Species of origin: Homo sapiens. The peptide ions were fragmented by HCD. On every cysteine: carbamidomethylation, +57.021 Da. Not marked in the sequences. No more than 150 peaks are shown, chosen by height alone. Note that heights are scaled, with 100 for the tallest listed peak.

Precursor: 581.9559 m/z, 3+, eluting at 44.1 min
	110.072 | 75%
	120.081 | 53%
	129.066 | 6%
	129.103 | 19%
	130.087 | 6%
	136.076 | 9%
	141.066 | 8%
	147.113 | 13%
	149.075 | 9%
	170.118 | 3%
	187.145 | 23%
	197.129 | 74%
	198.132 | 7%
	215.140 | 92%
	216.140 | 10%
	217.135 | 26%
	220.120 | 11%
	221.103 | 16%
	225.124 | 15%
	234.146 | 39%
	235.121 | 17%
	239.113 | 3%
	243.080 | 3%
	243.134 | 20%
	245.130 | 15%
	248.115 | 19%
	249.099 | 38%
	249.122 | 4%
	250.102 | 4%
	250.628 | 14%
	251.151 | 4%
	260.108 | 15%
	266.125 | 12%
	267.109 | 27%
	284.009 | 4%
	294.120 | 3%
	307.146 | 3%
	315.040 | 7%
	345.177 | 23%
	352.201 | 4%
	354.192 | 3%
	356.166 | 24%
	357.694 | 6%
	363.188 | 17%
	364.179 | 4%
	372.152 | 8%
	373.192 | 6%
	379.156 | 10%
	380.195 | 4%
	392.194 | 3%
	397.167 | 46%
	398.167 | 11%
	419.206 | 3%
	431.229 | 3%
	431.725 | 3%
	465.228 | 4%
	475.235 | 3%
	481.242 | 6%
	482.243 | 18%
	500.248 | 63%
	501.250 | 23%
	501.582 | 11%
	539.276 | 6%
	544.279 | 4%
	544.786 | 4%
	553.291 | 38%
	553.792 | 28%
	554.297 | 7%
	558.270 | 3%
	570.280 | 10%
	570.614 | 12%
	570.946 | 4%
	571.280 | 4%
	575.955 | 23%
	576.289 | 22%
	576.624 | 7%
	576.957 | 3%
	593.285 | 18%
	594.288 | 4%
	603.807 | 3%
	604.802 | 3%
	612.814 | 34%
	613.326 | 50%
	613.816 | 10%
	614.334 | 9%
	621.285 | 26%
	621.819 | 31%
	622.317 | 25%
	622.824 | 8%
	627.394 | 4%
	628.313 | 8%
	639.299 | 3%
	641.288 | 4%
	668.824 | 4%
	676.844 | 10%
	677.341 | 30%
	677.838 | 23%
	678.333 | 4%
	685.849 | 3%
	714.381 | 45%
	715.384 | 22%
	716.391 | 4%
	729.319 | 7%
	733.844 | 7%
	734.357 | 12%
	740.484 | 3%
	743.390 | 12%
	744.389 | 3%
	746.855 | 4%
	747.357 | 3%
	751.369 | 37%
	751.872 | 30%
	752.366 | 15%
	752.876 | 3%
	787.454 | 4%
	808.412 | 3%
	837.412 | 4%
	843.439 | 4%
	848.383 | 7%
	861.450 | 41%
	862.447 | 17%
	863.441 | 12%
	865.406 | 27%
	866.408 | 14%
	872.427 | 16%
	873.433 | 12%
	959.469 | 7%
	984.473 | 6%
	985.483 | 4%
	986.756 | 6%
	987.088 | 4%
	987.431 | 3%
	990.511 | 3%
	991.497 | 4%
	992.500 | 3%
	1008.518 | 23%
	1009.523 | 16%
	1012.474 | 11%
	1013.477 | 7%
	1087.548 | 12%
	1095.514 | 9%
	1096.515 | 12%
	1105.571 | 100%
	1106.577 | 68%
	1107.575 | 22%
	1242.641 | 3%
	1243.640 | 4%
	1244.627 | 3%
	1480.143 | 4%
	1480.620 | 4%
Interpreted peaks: immonium H (110.072), immonium F (120.081), y(1)-H2O (129.103), y(1)-NH3 (130.087), y(1) (147.113), a(2) (215.140), internal PF-CO (217.135), b(2)-H2O (225.124), y(2) (234.146), internal HP (235.121), internal HE-CO (239.113), b(2) (243.134), internal PF (245.130), internal HE-H2O (249.099), internal FT (249.122), internal HE-H2O isotope (250.102), y(4)++ (250.628), internal LH (251.151), internal MQ (260.108), internal QH (266.125), internal HE (267.109), y(3)-H2O (345.177), internal TLH (352.201), b(3)-H2O (356.166), y(6)++ (357.694), y(3) (363.188), internal LMQ (373.192), internal LHE (380.195), internal MQH (397.167), internal MQH isotope (398.167), y(7)++ (431.229), internal TLHE (481.242), y(4) (500.248), y(12)+++ (501.250), y(12)+++ isotope (501.582), y(9)-H2O++ (544.279), y(9)++ (553.291), y(9)++ isotope (553.792), y(9)++ 2nd isotope (554.297), prec-H2O+++ (575.955), prec-H2O+++ isotope (576.289), prec-H2O+++ 2nd isotope (576.624), prec-H2O+++ 3rd isotope (576.957), y(10)-H2O++ (612.814), b(5)-H2O (621.285), y(10)++ (621.819), y(10)++ isotope (622.317), y(10)++ 2nd isotope (622.824), b(5) (639.299), y(11)-H2O++ (676.844), y(11)-NH3++ (677.341), y(11)-NH3++ isotope (677.838), y(11)++ (685.849), y(6) (714.381), y(6) isotope (715.384), y(6) 2nd isotope (716.391), internal PFFTLH (743.390), internal PFFTLH isotope (744.389), b(12)-H2O++ (746.855), b(12)-H2O++ isotope (747.357), y(12)++ (751.369), y(12)++ isotope (751.872), y(7)-H2O (843.439), y(7) (861.450), y(7) isotope (862.447), b(7)-H2O (865.406), b(7)-H2O isotope (866.408), prec++ (872.427), y(8)-H2O (990.511), y(8)-NH3 (991.497), y(8)-NH3 isotope (992.500), y(8) (1008.518), y(8) isotope (1009.523), b(8)-H2O (1012.474), b(8)-H2O isotope (1013.477), y(9) (1105.571), y(9) isotope (1106.577), y(9) 2nd isotope (1107.575), y(10) (1242.641), y(10) isotope (1243.640), b(10) (1244.627)
Suggested sequence: ELMQHPFFTLHESK - 0.99
Modified residues: none
Molecular formula: C80H118N20O22S
Intensity explained: 73%
Measured neutral mass: 1742.846 Da